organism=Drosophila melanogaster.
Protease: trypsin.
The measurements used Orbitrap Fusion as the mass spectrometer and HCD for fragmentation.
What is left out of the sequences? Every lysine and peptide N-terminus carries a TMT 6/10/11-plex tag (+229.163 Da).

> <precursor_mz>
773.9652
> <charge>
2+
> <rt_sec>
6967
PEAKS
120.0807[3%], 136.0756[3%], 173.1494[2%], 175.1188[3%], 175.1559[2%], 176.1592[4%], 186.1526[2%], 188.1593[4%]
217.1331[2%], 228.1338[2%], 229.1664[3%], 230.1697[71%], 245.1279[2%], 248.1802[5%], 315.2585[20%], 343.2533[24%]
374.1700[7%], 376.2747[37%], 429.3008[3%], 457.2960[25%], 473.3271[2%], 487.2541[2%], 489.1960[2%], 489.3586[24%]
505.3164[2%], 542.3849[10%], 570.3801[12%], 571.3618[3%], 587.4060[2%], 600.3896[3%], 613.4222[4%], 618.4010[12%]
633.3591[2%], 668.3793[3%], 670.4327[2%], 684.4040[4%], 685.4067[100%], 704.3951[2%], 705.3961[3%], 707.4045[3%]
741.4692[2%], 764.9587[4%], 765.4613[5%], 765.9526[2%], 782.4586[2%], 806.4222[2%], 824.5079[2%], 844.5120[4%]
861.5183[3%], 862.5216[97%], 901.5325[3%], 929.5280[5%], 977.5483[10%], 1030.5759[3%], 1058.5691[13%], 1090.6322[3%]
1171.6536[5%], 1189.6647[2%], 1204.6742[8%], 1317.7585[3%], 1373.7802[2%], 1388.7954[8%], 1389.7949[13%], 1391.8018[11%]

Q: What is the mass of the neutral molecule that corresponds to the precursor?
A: Computed: 1545.916 Da. Method: (m/z − 1.00728) × 2.

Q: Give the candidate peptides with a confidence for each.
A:
1. INLDPFEIK, 99%

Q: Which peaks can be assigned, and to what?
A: 376.27 (y1+); 489.36 (y2+); 618.40 (y3+); 862.52 (y5+); 977.55 (y6+); 1090.63 (y7+); 1204.67 (y8+); 343.25 (b1+); 457.30 (b2+); 570.38 (b3+); 685.41 (b4+); 782.46 (b5+); 929.53 (b6+); 1058.57 (b7+); 1171.65 (b8+); 600.39 (y3-H2O+); 844.51 (y5-H2O+); 668.38 (b4-NH3+); 315.26 (a1+); 429.30 (a2+); 542.38 (a3+); 901.53 (a6+); 1030.58 (a7+); 764.96 (parent-H2O++); 217.13 (int PF-CO); 228.13 (int NL); 245.13 (int PF); 374.17 (int PFE); 487.25 (int PFEI); 489.20 (int DPFE); 120.08 (imm F); 230.17 (intact tag); 765.46 (parent-H2O++ isotope)

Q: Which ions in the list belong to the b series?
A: b1, b2, b3, b4, b5, b6, b7 and b8.

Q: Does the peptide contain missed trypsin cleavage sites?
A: Zero.

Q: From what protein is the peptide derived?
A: ABC-type glutathione-S-conjugate transporter (MRP, Q7KTC0), residues 1403 to 1411.

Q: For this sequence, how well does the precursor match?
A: m/z (calc) = 773.9659; error = -0.9 ppm.